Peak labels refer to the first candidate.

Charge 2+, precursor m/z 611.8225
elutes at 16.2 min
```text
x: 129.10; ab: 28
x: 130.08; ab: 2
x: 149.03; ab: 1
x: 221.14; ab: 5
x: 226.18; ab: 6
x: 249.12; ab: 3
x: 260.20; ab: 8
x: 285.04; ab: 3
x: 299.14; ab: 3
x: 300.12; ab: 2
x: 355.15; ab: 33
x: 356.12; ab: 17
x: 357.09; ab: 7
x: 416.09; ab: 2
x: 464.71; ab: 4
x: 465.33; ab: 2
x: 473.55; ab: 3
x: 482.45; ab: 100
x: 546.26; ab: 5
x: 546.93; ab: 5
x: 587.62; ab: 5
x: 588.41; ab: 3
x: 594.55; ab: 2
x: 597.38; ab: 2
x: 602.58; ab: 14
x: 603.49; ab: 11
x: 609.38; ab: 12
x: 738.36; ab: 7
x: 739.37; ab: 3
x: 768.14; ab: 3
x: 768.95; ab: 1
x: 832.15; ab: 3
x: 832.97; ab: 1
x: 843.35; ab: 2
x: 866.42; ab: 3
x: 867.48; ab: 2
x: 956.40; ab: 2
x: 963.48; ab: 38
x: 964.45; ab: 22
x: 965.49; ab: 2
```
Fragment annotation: b2 at 260.20 | y8++ at 482.45 | y9++ at 546.26 | b5-NH3 at 597.38 | prec-H2O++ at 602.58 | y5 at 609.38 | y6 at 738.36 | y6 13C at 739.37 | y7 at 866.42 | y7 13C at 867.48 | y8 at 963.48 | y8 13C at 964.45
Proposed peptide: MKPQEPIHSR
Confidence in the match: firm
Theoretical neutral mass: 1221.6288 Da; Precursor mass error: +1.3 ppm; Cleavages seen: 5 of 9; Precursor neutral mass: 1221.630 Da

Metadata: The sample material stems from Mus musculus. Recorded for this sample: strain: Swiss; material: brain synaptic membrane fraction; time: postnatal day 15. The digest was prepared with trypsin. Fragment spectra were generated by HCD and measured on Orbitrap Fusion. The fragment scans are low resolution (about ±0.5 m/z).